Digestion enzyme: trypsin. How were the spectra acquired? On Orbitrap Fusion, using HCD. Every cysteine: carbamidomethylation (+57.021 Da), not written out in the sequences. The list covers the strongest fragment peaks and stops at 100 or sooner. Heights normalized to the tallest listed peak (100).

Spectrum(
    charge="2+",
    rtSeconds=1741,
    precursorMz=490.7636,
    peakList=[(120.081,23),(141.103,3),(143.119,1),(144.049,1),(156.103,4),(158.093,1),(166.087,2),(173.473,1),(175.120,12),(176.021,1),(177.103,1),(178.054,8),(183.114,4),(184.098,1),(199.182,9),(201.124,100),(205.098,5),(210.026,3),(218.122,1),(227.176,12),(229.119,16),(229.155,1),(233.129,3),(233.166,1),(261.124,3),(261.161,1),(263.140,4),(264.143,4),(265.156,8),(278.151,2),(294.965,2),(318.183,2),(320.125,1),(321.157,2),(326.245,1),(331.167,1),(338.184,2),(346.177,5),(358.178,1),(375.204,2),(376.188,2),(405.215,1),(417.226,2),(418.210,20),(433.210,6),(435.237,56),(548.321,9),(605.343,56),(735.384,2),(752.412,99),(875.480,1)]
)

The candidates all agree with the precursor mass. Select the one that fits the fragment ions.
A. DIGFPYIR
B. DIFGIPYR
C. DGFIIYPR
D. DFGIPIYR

Best fit: B
b and y ions matched: 5 for A, 9 for B, 5 for C and 5 for D.

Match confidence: 99%
Peak identities: 201.124 -> a2+, 752.412 -> y6+, 435.237 -> y3+, 605.343 -> y5+, 120.081 -> imm. F, 418.210 -> y3-NH3+, 229.119 -> b2+, 175.120 -> y1+, 548.321 -> y4+, 433.210 -> b4+, 205.098 -> internal-FG, 233.129 -> internal-PY-CO, 261.124 -> internal-PY, 321.157 -> y2-NH3+, 376.188 -> b3+, 417.226 -> y3-H2O+, 735.384 -> y6-NH3+, 338.184 -> y2+, 318.183 -> internal-IFG, 233.166 -> internal-IF-CO, 261.161 -> internal-IF, 358.178 -> b3-H2O+, 405.215 -> a4+, 177.103 -> internal-FG-CO, 158.093 -> y1-NH3+